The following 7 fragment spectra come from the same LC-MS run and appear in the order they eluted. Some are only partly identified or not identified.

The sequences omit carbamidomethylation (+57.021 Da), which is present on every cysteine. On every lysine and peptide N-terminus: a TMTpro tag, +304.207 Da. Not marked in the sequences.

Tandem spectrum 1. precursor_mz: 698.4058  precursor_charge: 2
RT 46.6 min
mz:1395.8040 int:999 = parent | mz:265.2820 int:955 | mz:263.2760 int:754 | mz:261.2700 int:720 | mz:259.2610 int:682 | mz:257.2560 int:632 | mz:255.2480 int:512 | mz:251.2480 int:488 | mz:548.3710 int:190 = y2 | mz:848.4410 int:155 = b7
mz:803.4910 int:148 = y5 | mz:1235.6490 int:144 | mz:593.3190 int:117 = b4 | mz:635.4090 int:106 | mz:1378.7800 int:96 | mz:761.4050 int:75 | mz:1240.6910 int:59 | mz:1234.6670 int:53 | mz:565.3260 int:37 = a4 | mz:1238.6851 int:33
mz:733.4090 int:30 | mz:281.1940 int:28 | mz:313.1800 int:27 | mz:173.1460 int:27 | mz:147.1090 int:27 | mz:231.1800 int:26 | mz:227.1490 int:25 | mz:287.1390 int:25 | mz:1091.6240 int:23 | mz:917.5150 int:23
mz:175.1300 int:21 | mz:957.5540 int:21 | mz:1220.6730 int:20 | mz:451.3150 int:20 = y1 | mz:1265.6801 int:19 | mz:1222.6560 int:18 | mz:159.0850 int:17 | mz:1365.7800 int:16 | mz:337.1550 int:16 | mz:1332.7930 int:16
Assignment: GSSGPTGPK
Est. probability: 40%
Runners-up: PGNTSSPK, probability 10%

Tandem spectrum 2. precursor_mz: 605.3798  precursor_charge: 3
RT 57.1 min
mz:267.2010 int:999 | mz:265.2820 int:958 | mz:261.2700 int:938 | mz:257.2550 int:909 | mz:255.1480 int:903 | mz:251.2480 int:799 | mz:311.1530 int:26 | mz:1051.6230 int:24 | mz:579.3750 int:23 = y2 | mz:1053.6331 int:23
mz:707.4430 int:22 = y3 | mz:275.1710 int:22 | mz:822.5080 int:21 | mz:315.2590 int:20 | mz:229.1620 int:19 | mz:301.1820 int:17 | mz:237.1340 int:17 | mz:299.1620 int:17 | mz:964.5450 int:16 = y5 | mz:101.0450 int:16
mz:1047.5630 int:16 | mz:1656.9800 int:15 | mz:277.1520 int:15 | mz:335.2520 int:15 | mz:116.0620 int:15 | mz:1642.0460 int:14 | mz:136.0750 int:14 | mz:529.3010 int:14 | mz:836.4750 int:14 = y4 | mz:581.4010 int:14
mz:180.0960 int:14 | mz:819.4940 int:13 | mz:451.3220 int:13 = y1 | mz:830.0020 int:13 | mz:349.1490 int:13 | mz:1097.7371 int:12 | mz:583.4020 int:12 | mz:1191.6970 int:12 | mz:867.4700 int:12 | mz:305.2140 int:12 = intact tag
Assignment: KLQEQQK
Est. probability: 90%
Runners-up: none
Modifications: only the fixed ones
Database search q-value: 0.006
Taxon: Cricetulus griseus

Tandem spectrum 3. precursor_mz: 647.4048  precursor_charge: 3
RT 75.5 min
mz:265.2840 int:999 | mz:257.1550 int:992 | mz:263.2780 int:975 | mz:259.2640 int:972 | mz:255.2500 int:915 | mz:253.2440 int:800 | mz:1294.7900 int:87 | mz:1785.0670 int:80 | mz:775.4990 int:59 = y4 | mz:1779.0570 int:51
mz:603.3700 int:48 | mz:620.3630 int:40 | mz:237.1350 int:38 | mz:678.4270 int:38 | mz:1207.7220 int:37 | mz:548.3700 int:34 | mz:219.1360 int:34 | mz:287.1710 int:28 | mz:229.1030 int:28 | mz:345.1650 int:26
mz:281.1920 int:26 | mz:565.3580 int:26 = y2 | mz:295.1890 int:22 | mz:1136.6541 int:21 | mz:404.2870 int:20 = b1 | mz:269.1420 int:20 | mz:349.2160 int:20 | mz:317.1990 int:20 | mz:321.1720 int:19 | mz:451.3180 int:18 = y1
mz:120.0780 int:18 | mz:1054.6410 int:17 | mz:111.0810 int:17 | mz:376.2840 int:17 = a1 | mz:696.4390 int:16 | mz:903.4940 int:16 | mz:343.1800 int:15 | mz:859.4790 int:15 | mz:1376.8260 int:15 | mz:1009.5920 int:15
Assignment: VAEKEPINK
Est. probability: 50%
Runners-up: none

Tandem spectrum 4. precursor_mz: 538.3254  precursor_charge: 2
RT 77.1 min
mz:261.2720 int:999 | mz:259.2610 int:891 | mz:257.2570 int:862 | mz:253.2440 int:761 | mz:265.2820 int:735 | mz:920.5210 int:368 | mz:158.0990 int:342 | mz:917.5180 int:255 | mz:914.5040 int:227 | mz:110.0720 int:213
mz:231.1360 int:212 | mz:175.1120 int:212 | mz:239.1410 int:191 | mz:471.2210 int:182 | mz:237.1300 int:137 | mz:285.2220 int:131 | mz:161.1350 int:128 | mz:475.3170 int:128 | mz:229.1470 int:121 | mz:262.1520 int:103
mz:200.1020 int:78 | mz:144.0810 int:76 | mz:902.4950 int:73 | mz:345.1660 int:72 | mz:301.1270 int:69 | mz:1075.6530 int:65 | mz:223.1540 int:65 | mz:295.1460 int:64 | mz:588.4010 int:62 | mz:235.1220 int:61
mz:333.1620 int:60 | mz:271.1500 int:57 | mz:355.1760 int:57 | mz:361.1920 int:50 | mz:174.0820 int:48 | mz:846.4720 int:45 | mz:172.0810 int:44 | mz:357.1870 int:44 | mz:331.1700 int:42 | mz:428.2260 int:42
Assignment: not identified

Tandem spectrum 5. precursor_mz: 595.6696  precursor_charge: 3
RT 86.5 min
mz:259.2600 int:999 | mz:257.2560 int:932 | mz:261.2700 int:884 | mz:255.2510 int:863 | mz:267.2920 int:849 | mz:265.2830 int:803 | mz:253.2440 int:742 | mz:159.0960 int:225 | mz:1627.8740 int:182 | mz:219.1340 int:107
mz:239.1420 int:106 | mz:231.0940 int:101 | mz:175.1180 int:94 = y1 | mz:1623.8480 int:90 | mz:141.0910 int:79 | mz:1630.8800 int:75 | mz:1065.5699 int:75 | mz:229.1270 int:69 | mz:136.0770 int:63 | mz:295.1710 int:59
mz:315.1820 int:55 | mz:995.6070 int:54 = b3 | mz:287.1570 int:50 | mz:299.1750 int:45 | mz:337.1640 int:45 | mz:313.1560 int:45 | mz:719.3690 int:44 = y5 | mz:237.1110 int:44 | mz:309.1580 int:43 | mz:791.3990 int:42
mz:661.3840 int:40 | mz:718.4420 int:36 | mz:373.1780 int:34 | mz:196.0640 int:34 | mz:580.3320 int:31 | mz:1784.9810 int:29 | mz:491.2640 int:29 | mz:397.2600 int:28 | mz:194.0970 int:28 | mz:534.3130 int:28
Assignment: KEEAWMLNR
Est. probability: 40%
Runners-up: none

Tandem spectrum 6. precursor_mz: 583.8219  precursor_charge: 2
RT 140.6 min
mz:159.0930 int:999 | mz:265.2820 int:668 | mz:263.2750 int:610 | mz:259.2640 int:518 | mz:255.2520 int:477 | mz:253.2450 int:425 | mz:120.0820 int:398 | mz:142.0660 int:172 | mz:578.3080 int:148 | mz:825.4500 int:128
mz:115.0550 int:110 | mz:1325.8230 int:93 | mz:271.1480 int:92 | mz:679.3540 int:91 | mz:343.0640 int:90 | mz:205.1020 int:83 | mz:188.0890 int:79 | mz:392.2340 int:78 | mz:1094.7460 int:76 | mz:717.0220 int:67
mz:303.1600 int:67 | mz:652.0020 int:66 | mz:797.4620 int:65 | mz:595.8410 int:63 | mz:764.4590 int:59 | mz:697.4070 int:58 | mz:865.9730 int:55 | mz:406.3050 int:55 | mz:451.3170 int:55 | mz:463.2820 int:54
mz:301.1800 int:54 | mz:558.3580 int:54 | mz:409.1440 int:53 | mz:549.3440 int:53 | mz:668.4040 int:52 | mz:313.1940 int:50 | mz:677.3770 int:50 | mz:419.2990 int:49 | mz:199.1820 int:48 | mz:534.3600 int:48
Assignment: not identified

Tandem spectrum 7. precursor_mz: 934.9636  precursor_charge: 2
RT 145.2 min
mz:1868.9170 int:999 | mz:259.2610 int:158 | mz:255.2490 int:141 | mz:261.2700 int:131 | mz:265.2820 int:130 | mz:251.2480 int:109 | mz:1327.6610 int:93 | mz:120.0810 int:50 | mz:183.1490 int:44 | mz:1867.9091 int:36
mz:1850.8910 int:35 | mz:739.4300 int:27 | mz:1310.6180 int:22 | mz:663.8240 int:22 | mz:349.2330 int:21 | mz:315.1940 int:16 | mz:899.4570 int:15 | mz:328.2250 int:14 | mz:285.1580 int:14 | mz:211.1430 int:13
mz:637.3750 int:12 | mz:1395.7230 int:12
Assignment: no reliable match

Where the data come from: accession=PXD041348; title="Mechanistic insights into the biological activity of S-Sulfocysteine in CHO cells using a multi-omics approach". Species of origin: Cricetulus griseus. Experimental condition: run type: fraction series; strain: CHO-K1 GS; material: cells; extract: tryptic peptides, high pH reversed-phase fraction; fraction: fraction 3. Peptides were produced with trypsin as the protease. Spectrometer: timsTOF Pro.